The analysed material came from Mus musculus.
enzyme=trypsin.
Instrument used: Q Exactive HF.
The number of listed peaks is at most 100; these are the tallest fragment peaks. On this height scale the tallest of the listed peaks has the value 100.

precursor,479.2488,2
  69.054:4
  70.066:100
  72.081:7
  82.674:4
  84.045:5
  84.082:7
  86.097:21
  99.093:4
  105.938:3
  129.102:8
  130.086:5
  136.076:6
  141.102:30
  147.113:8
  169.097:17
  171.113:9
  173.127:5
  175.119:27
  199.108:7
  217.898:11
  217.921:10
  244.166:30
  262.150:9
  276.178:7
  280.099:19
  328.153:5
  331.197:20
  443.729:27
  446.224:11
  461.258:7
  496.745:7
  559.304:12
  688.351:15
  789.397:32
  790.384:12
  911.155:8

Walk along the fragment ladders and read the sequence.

Precursor (2+) at m/z 479.2488: neutral mass 956.483 Da.

y ladder from the C-terminus, baseline water + proton = 19.018:
y1 147.113: +128.095 = K
y2 244.166: +97.053 = P
y3 331.197: +87.031 = S
y4 446.224: +115.027 = D
y5 559.304: +113.080 = L/I
y6 688.351: +129.047 = E
y7 789.397: +101.046 = T
Beyond the last y ion, up to the whole peptide (MH+): 168.09 = a gap (could be A + P, in either order)

Together the steps give (168.09 Da)TELDSPK, with each open stretch written as its mass. Each L may be isoleucine.

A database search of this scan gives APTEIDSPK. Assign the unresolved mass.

- AP: calculated 168.090, observed 168.09
The peptide's calculated mass is 956.481 Da.

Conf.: almost certain
Fragment annotation: immonium P 70.066; y7 789.397; y2 244.166; a2 141.102; y8^2 443.729; immonium L/I 86.097; y3 331.197; b2 169.097; y6 688.351; y5 559.304; y4 446.224; internal PT-CO 171.113; y1-H2O 129.102; y1 147.113; immonium K-NH3 84.082; internal PT 199.108; y1-NH3 130.086; immonium E-H2O 84.045